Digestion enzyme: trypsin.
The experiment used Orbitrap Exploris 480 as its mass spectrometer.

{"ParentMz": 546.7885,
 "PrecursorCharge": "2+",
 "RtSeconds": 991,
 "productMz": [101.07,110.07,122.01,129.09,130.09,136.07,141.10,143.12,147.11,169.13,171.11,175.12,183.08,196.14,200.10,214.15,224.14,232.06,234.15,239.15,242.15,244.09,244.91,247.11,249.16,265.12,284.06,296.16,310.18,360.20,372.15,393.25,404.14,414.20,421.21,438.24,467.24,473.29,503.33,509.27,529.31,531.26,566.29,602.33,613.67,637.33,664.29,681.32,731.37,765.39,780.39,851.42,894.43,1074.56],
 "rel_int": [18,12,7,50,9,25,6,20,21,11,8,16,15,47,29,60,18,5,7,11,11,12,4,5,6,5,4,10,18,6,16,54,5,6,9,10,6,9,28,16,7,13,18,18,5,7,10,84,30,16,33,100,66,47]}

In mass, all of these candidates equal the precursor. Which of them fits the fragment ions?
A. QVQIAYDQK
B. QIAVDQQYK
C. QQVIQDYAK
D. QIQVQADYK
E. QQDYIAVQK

Answer: B

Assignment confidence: very strong
Interpreted peaks: 147.11 y1 +K; 310.18 y2 +Y; 438.24 y3 +Q; 566.29 y4 +Q; 681.32 y5 +D; 780.39 y6 +V; 851.42 y7 +A; 242.15 b2 +QI; 130.09 y1-NH3; 421.21 y3-NH3; 664.29 y5-NH3; 224.14 b2-H2O; 296.16 b3-NH3; 509.27 b5-H2O; 637.33 b6-H2O; 765.39 b7-H2O; 101.07 a1; 214.15 a2; 143.12 AV-CO internal; 171.11 AV internal; 372.15 DQQ internal; 414.20 AVDQ internal; 136.07 Y immonium